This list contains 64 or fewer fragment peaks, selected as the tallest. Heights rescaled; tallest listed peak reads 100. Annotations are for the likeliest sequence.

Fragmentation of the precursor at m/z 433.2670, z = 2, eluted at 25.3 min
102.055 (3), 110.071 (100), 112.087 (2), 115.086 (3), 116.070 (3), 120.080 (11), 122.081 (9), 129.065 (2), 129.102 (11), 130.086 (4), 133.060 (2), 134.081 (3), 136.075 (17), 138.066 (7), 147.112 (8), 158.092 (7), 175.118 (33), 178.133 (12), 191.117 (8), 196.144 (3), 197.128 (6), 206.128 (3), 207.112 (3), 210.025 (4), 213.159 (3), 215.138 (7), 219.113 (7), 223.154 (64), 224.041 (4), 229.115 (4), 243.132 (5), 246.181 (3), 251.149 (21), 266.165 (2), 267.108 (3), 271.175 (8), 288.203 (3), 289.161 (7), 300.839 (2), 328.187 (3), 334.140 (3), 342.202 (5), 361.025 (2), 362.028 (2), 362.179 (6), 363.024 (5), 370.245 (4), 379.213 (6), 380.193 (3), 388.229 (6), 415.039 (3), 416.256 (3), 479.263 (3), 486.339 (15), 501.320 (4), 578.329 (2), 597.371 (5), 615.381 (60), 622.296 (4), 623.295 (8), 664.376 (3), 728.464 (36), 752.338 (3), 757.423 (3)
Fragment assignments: 175.12 (y1), 288.20 (y2), 486.34 (y4), 615.38 (y5), 728.46 (y6), 251.15 (b2), 380.19 (b3), 479.26 (b4), 578.33 (b5), 158.09 (y1-17), 271.18 (y2-17), 370.25 (y3-17), 597.37 (y5-18), 362.18 (b3-18), 223.15 (a2), 213.16 (internal-VL), 215.14 (internal-IE-28), 243.13 (internal-IE), 328.19 (internal-EVV), 342.20 (internal-IEV), 102.06 (imm. E), 110.07 (imm. H), 112.09 (imm. R-17)
Best hit: HIEVVLR
Reliability: 99%
Alternatives: none found
PTMs: none; Calculated mass: 864.5181 Da; Precursor mass error: +1.5 ppm; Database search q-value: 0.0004

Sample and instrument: The protease used was trypsin. Data were collected on Q Exactive HF.